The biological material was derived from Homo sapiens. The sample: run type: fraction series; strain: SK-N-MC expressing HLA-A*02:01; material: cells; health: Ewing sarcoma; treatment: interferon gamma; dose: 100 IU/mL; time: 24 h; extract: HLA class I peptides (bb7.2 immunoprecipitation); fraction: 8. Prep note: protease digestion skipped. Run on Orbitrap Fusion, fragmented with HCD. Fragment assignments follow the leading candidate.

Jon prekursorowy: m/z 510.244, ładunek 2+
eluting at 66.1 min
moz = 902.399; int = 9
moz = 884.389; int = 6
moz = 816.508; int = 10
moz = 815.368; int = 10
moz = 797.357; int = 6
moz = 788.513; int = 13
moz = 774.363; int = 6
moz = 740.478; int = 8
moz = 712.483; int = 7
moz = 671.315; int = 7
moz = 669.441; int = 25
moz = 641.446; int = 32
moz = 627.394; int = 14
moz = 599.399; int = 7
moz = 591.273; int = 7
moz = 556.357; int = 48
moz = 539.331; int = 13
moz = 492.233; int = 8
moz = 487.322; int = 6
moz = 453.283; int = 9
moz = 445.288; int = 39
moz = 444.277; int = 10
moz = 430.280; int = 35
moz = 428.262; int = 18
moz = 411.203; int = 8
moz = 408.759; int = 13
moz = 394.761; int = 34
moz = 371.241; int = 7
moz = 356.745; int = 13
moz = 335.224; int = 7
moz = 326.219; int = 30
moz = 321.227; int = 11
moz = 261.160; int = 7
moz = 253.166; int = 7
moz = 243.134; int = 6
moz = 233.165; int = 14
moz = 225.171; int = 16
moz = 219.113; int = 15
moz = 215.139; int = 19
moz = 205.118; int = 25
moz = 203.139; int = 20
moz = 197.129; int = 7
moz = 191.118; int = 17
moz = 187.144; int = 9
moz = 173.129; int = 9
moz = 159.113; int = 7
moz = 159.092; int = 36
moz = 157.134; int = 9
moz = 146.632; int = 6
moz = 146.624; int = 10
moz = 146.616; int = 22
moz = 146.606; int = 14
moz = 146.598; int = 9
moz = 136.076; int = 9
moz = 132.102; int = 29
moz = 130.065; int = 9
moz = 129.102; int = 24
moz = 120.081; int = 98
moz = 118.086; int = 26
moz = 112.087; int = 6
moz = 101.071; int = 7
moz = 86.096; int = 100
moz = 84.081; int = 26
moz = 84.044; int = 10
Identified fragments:
- 86.10: immonium L/I
- 159.09: immonium W
- 118.09: y1
- 205.12: y2
- 215.14: a2
- 815.37: b8
- 84.04: immonium E-18
- 902.40: b9
- 411.20: b3-18
- 591.27: y7
- 671.32: b6
- 101.07: immonium Q
- 884.39: b9-18
- 243.13: b2
- 797.36: b8-18
Candidates, best first: {"ELWGGQGSSV": "99%"}
Modifications: none
Theoretical neutral mass: 1018.4720 Da
Intensity explained: 26%
Bonds covered: 5 of 9
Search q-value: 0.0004